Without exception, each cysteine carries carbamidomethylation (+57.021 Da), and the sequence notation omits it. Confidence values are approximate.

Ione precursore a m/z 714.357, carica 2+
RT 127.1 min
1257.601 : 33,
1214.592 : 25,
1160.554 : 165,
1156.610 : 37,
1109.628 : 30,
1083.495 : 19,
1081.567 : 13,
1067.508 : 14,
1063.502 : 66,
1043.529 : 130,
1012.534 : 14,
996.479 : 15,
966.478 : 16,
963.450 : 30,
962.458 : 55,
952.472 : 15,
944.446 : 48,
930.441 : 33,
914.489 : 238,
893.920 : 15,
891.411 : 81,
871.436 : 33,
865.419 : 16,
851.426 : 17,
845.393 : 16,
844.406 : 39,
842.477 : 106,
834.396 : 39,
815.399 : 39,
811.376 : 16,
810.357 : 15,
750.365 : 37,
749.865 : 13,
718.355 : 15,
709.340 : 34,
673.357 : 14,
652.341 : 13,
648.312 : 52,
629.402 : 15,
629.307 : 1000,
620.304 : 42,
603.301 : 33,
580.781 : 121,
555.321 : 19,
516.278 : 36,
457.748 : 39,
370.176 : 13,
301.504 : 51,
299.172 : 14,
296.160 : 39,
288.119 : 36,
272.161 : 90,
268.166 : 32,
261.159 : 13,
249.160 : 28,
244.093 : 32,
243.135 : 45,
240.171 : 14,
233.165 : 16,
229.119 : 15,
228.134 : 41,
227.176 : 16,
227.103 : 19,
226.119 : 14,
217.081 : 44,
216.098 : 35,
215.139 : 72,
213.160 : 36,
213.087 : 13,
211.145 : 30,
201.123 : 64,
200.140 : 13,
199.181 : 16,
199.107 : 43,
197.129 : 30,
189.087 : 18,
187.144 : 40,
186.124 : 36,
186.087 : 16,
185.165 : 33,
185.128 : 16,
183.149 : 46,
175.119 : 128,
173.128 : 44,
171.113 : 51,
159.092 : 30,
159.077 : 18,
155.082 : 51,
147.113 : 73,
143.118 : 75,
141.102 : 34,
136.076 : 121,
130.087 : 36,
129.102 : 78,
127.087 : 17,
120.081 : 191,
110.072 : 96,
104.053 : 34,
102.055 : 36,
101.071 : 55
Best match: GLPPTAGWGMGIDR
Match probability: 0.99
Other possibilities: none found
Mods: none
Calculated mass: 1426.7027 Da
Explained intensity: 40%
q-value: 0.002
Precursor neutral mass: 1426.699 Da
Peptide ends: one end was not made by the enzyme
Stretches of unproven order: G1-L2, G9-D13
Peaks accounted for:
104.053 imm M
143.118 a2
159.092 imm W
171.113 b2
175.119 y1
240.171 a3
268.166 b3
296.160 PPT internal
580.781 y11++
620.304 y12-H2O++
629.307 y12++
648.312 y6
834.396 y7
891.411 y8
944.446 y9-H2O
962.458 y9
1063.502 y10
1160.554 y11
1257.601 y12

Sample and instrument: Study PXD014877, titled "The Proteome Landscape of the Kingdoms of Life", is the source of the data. The sample: organism: Gallus gallus; fraction: high-pH fraction 7. Proteolysis was carried out with trypsin. Precursors were fragmented using HCD; instrument: Q Exactive.